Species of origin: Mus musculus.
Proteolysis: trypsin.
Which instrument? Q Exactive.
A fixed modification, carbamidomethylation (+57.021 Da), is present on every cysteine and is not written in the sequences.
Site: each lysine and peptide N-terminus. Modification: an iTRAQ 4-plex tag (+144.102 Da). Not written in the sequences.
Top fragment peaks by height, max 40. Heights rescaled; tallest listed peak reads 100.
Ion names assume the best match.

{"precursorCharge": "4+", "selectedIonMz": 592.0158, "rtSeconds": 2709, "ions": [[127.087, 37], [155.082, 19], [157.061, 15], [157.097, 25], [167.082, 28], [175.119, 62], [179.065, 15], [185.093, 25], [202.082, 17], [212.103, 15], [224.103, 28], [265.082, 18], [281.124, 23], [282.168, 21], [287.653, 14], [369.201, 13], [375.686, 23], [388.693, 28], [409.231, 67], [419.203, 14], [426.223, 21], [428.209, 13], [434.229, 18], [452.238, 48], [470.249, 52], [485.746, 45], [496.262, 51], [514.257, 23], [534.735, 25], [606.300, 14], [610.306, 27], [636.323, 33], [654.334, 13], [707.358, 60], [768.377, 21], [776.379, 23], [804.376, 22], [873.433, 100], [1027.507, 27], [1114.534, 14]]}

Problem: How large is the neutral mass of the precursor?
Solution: The value is 2364.034 Da, the product of (m/z − 1.00728) and 4.

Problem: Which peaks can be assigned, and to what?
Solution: 175.119: y1+, 409.231: y3+, 496.262: y4+, 610.306: y5+, 707.358: y6+, 534.735: y9++, 282.168: b1+, 369.201: b2+, 470.249: b3+, 654.334: b5+, 768.377: b6+, 428.209: b7++, 776.379: y7-H3PO4+, 388.693: y7-H3PO4++, 873.433: y8-H3PO4+, 485.746: y9-H3PO4++, 1027.507: y10-H3PO4+, 514.257: y10-H3PO4++, 1114.534: y11-H3PO4+, 606.300: y12-H3PO4++, 452.238: b3-H2O+, 636.323: b5-H2O+, 375.686: b6-H2O++, 419.203: b7-H2O++, 127.087: internal-GP-CO, 155.082: internal-GP, 157.097: internal-PS-CO, 167.082: internal-PS-H2O, 185.093: internal-PS, 202.082: internal-SN, 212.103: internal-NP

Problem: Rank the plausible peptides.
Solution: {"HSTPSNSSNPSGPPS(ph)PNSPHR": "99%"}